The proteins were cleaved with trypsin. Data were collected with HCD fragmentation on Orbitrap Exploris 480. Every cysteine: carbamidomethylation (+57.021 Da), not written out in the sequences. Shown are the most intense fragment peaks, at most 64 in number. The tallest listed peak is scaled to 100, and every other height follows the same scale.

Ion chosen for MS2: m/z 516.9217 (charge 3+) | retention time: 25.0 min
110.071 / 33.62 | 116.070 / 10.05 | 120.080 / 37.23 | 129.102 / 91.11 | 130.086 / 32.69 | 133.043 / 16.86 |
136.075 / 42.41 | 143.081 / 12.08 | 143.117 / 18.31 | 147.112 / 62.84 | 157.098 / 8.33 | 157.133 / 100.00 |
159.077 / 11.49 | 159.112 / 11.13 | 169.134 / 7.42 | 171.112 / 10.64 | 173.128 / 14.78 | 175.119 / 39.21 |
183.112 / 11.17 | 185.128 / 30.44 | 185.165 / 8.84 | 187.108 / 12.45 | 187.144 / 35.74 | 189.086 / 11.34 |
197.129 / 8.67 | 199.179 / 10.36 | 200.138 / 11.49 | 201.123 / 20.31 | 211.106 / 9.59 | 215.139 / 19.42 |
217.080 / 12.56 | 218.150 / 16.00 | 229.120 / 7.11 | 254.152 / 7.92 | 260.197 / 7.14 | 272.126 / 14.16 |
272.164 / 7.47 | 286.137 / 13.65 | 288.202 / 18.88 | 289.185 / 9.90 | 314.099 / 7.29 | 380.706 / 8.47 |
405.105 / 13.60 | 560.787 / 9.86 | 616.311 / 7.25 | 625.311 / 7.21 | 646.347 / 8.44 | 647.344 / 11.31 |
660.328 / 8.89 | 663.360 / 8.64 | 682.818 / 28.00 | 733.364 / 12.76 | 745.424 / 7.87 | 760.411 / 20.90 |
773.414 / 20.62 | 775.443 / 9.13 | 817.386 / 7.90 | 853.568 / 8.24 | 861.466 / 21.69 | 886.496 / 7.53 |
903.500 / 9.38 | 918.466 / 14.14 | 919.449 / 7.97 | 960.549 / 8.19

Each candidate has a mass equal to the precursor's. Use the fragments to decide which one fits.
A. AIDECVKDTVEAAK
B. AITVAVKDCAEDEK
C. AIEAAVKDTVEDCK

Option A. b and y ions matched to peaks: 10 for A, 3 for B and 3 for C.

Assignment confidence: very high, 99%
Peak annotations:
129.102  y1-H2O
130.086  y1-NH3
133.043  imm(C(cam))
147.112  y1
157.133  a2
185.128  b2
200.138  y2-H2O
201.123  y2-NH3
218.150  y2
272.126  int(EAA)
272.164  a3
289.185  y3
405.105  int(DEC)
560.787  y10++
616.311  y11-H2O++
625.311  y11++
682.818  y12++
733.364  y7
861.466  y8
960.549  y9